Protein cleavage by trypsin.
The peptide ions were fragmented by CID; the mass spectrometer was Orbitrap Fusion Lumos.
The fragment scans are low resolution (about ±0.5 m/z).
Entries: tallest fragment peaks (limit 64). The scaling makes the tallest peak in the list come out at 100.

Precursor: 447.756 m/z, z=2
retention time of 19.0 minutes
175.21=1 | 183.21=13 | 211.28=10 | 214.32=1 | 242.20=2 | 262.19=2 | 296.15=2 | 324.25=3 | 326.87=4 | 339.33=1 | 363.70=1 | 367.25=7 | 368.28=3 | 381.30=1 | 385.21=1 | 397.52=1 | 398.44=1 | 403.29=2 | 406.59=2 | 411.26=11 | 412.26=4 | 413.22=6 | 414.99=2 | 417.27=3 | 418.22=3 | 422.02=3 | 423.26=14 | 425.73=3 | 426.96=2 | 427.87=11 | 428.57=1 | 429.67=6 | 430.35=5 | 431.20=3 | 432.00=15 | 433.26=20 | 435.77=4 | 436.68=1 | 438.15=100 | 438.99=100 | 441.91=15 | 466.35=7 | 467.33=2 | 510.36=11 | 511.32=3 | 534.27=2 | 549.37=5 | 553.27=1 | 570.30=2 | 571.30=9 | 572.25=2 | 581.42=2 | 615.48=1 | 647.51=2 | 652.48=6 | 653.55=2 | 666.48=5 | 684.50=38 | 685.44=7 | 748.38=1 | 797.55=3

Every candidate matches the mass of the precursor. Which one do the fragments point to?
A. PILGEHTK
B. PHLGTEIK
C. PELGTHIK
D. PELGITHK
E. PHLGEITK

Which one? A, PILGEHTK.

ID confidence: almost certain, 99%
Matched peaks: 571.30 = y5 | 684.50 = y6 +L | 797.55 = y7 +I | 211.28 = b2 +PI | 324.25 = b3 +L | 510.36 = b5 +GE | 367.25 = y3-H2O | 666.48 = y6-H2O | 183.21 = a2 | 511.32 = b5 iso1 | 572.25 = y5 iso1 | 685.44 = y6 iso1